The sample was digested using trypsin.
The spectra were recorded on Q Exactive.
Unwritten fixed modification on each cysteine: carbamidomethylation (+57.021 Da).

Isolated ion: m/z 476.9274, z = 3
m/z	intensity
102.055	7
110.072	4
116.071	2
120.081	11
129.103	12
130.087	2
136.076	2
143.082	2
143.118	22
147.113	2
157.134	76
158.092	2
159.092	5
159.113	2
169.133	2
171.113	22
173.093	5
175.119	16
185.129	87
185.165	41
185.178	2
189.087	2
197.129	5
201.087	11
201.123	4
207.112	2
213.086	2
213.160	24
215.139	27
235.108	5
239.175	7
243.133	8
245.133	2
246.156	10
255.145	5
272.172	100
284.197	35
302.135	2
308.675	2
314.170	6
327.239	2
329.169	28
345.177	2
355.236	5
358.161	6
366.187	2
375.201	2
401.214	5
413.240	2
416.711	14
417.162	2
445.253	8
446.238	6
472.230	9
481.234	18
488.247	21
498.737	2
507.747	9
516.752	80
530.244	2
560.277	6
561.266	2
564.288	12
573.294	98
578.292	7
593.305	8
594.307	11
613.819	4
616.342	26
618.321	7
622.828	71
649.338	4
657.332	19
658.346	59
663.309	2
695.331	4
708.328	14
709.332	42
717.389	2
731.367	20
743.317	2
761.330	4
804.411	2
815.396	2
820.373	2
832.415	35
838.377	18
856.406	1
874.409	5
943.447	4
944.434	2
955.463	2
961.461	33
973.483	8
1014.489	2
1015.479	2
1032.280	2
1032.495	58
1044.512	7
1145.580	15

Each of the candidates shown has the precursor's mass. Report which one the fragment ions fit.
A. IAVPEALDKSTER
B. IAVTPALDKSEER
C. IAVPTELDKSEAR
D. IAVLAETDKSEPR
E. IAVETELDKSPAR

(D)
Ion types: b and y; matched: 7 for A, 8 for B, 9 for C, 20 for D and 9 for E.

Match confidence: 0.99
Identified fragments: 272.172 (y2) | 573.294 (y10^2+) | 185.129 (b2) | 516.752 (y9^2+) | 157.134 (a2) | 622.828 (y11^2+) | 658.346 (y12^2+) | 1032.495 (y9) | 185.165 (int(VL-28)) | 284.197 (b3) | 832.415 (y7) | 961.461 (y8) | 616.342 (y5) | 213.160 (int(VL)) | 171.113 (int(AV)) | 143.118 (int(AV-28)) | 488.247 (y4) | 731.367 (y6) | 481.234 (y8^2+) | 175.119 (y1) | 1145.580 (y10) | 416.711 (y7^2+) | 564.288 (y10-18^2+) | 201.087 (int(AE)) | 472.230 (y8-18^2+) | 507.747 (y9-18^2+) | 102.055 (immonium E) | 314.170 (int(LAE)) | 255.145 (y2-17) | 173.093 (int(AE-28)) | 355.236 (int(AVLA)) | 401.214 (y3) | 613.819 (y11-18^2+) | 943.447 (y8-18) | 649.338 (y12-18^2+) | 302.135 (int(AET)) | 944.434 (y8-17) | 1015.479 (y9-17) | 1014.489 (y9-18) | 158.092 (y1-17) | 815.396 (y7-17) | 417.162 (int(AETD)) | 366.187 (y6^2+) | 308.675 (y5^2+) | 345.177 (int(TDK)) | 413.240 (int(VLAE))